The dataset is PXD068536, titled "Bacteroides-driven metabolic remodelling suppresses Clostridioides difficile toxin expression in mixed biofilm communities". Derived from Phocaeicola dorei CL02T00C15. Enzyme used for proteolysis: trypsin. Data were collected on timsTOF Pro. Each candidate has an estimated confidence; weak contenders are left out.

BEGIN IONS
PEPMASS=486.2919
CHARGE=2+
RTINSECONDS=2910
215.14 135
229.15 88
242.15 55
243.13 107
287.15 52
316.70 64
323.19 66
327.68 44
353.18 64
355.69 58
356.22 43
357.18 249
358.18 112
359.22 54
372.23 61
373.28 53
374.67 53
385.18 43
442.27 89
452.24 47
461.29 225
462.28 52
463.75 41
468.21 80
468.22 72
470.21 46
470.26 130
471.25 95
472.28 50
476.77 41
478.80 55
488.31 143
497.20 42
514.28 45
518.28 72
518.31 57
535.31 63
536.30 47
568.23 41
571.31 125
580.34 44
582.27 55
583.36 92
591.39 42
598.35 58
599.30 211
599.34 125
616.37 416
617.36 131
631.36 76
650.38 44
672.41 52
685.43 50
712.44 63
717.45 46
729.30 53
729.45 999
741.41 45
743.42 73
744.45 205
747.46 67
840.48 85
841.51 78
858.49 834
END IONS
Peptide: IELQDLLK [strong]
PTMs: none
Precursor mass error: -0.7 ppm
Explained intensity: 55%
Bond coverage: 5 of 7
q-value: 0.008
Labelled peaks: y3 (373.28), y4 (488.31), y5 (616.37), y6 (729.45), y7 (858.49), b2 (243.13), b3 (356.22), b5 (599.30), y5-H2O (598.35), y5-NH3 (599.34), y7-H2O (840.48), b5-NH3 (582.27), a2 (215.14), a5 (571.31), int. LQ (242.15), int. LQD (357.18), int. LQDL (470.26)